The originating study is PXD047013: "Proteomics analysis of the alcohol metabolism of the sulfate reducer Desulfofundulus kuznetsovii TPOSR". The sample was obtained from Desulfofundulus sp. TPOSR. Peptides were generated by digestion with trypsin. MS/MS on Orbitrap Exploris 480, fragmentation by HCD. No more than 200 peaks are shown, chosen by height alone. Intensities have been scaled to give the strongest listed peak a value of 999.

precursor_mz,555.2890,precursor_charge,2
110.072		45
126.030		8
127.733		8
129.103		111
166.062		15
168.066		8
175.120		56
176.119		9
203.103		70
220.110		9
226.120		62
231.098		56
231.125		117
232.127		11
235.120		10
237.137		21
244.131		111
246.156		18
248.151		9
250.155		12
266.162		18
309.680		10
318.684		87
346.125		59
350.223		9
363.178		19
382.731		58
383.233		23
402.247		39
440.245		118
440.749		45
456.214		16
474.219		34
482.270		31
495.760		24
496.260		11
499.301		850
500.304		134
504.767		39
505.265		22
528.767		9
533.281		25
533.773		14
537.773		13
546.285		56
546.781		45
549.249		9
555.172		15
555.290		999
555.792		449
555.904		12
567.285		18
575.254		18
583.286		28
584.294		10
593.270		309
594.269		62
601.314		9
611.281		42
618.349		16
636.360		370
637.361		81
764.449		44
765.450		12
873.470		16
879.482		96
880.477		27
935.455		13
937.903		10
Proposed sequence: TEDKHPGVAR
Certainty: secure, 99%
Molecular formula: C46H76N16O16 | Bonds covered: 8 of 9 | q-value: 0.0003 | Termini: one end was not made by the enzyme | Order not fixed by the main ion series: G7-V8
Assignments: immonium H 110.072, y1 175.120, a2 203.103, b2 231.098, int. HP 235.120, int. DK 244.131, y2 246.156, y5++ 250.155, int. KH 266.162, y6++ 318.684, b3 346.125, y7++ 382.731, y7++ M+1 383.233, y4 402.247, y8++ 440.245, y8++ M+1 440.749, b4-H2O 456.214, b4 474.219, y5-NH3 482.270, y9-H2O++ 495.760, y9-H2O++ M+1 496.260, y5 499.301, y5 M+1 500.304, y9++ 504.767, y9++ M+1 505.265, parent-H2O++ 546.285, parent++ 555.290, parent++ M+1 555.792, a5 583.286, a5 M+1 584.294, b5-H2O 593.270, b5-H2O M+1 594.269, b5 611.281, y6 636.360, y6 M+1 637.361, y7 764.449, y7 M+1 765.450, y8 879.482, b9 935.455